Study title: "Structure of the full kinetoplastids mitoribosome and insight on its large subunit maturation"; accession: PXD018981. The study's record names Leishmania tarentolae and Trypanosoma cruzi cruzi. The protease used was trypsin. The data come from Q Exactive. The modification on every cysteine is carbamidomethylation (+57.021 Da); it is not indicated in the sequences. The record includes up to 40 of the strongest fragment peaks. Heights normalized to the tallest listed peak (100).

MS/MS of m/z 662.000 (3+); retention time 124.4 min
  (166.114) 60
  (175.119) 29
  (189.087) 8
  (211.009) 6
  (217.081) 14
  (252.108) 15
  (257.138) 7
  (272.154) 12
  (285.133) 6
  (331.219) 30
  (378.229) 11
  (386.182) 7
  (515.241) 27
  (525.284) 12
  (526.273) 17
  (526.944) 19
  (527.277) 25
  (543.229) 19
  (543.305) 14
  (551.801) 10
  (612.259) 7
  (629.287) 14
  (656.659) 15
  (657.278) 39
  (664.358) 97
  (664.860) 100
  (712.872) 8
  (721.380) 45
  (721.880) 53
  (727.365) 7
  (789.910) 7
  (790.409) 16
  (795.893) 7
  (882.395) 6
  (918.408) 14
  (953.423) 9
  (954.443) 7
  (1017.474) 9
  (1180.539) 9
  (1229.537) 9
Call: [Gln->pyro-Glu]-QFFHNPQAFEVIPDRR
Match probability: 99%
Mods: cyclisation to pyroglutamate on the N-terminus; Intensity explained: 85%; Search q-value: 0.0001; Neutral mass: 1982.978 Da; Order not shown by the fragments: Q1-F3, P6-Q7, F9-E10, V11-I12, P13-D14
Ion assignments:
175.119,y1+
331.219,y2+
166.114,y2++
543.305,y4+
272.154,y4++
378.229,y6++
551.801,y9++
664.358,y11++
721.380,y12++
789.910,y13++
526.944,y13+++
543.229,b4+
657.278,b5+
882.395,b7+
953.423,b8+
1229.537,b10+
525.284,y4-H2O+
526.273,y4-NH3+
712.872,y12-NH3++
515.241,a4+
629.287,a5+
252.108,int(HN)
257.138,int(FH-CO)
285.133,int(FH)
527.277,y13+++ isotope
664.860,y11++ isotope
721.880,y12++ isotope